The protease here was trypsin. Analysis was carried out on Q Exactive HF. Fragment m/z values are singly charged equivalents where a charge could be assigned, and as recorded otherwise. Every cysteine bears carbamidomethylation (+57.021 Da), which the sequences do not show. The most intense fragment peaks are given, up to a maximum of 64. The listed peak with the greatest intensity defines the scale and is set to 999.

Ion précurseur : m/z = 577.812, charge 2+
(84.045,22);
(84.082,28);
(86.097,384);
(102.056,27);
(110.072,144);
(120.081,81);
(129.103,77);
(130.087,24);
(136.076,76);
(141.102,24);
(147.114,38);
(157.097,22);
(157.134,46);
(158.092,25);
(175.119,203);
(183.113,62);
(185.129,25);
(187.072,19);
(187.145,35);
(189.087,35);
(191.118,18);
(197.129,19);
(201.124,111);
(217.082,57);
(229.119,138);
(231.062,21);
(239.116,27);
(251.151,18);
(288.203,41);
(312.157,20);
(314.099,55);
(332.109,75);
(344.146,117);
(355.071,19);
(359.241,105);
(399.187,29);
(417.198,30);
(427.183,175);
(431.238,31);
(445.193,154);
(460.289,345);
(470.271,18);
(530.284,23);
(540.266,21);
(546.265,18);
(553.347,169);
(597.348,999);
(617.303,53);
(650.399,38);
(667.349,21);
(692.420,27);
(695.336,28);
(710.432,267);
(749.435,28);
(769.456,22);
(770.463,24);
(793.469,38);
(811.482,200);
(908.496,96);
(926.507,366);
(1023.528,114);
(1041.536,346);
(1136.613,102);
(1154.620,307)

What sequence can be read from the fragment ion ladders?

For precursor m/z 577.812 and charge 2+: neutral mass 1153.609 Da.

For the y series, read from the C-terminus and start from water plus a proton (19.018):
y1 175.119: +156.101 = R
y2 288.203: +113.084 = L/I
y3 359.241: +71.038 = A
y4 460.289: +101.048 = T
y5 597.348: +137.059 = H
y6 710.432: +113.084 = L/I
y7 811.482: +101.050 = T
y8 926.507: +115.025 = D
y9 1041.536: +115.029 = D
From the last y ion to the whole peptide (MH+): 113.08 = L/I

b ions read from the N-terminal end; the starting point is a proton (1.007):
b2 229.119: +228.112 = a gap that could be D + L/I, or E + V, or M + P
b3 344.146: +115.027 = D
b4 445.193: +101.047 = T
b6 695.336: +250.143 = a gap that could be H + L/I

Record: peptide LDDTIHTALR, matched; mass 1153.609 Da, calculated. Note that the steps do not separate L from I.

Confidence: 0.99
Ion assignments: {"86.097": "L/I immonium", "110.072": "H immonium", "157.134": "internal-AL-CO", "158.092": "y(1)-NH3+", "175.119": "y(1)+", "185.129": "internal-AL", "189.087": "internal-DT-CO", "201.124": "a(2)+", "217.082": "internal-DT", "229.119": "b(2)+", "231.062": "internal-DD", "239.116": "internal-HT", "251.151": "internal-IH", "288.203": "y(2)+", "314.099": "internal-DDT-H2O", "332.109": "internal-DDT", "344.146": "b(3)+", "359.241": "y(3)+", "417.198": "a(4)+", "427.183": "b(4)-H2O+", "445.193": "b(4)+", "460.289": "y(4)+", "540.266": "b(5)-H2O+", "597.348": "y(5)+", "692.420": "y(6)-H2O+", "695.336": "b(6)+", "710.432": "y(6)+", "793.469": "y(7)-H2O+", "811.482": "y(7)+", "908.496": "y(8)-H2O+", "926.507": "y(8)+", "1023.528": "y(9)-H2O+", "1041.536": "y(9)+", "1154.620": "parent+"}